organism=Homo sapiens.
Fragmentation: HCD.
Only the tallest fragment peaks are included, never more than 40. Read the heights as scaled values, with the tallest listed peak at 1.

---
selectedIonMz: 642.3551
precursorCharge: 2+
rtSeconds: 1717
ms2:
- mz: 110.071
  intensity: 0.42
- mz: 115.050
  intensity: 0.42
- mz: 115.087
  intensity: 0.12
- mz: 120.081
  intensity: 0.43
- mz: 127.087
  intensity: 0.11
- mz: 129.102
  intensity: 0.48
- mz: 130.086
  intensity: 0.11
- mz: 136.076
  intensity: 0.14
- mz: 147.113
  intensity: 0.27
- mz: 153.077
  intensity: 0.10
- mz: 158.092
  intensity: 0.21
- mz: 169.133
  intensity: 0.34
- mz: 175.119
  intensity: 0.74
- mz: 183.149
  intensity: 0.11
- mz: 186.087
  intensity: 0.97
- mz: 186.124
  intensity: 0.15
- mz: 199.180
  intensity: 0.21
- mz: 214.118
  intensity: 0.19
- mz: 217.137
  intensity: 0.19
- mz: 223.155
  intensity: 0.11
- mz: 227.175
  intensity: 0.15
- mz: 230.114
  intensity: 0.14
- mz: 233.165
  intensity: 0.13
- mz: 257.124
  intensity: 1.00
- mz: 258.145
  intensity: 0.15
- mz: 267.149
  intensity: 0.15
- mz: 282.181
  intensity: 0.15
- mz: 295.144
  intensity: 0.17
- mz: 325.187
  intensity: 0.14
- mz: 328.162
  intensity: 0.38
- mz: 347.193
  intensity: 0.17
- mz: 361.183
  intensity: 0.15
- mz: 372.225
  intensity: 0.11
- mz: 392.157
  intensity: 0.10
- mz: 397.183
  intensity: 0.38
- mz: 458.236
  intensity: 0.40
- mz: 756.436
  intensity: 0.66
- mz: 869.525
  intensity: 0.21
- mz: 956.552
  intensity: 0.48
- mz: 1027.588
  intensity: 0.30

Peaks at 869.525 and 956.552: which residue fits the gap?
Between the peaks lies a gap of 87.027, matching serine (S), for which the residue mass is 87.032.

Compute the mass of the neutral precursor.
The value is 1282.696 Da, the product of (m/z − 1.00728) and 2.

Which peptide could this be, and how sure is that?
(+43.01)-AAAASILGKPADR (prob. 99%)

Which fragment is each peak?
y1 = 175.12 | y3 = 361.18 | y4 = 458.24 | y7 = 756.44 | y8 = 869.53 | y9 = 956.55 | y10 = 1027.59 | b1 = 115.05 | b2 = 186.09 | b3 = 257.12 | b4 = 328.16 | b5-H2O = 397.18 | a2 = 158.09 | internal GK = 186.12 | internal IL-CO = 199.18 | internal AAA = 214.12 | internal IL = 227.18 | internal AAS = 230.11

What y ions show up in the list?
y1, y3, y4, y7, y8, y9 and y10.